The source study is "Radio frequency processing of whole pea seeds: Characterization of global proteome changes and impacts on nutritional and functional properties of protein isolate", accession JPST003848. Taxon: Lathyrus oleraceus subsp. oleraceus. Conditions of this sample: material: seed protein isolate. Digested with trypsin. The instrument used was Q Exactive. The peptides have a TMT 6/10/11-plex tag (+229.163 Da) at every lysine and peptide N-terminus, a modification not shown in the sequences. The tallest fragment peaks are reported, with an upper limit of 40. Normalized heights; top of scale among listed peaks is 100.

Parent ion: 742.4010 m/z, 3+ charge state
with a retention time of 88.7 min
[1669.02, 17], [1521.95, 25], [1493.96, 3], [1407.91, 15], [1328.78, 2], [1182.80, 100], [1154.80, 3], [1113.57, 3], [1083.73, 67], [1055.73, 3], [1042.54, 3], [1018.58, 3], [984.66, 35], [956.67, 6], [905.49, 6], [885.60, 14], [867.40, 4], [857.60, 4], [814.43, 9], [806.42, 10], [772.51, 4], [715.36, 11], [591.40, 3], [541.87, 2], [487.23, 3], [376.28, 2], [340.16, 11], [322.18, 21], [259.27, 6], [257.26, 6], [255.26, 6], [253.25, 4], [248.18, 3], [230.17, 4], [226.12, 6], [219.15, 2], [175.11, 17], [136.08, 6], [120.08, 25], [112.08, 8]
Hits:
* NFISDVIVQLSGNEASFR: possible
Annotated peaks: imm. F (120.08), b(5) (806.42), b(6) (905.49), whole tag (230.17), y(8) (867.40), b(7) (1018.58)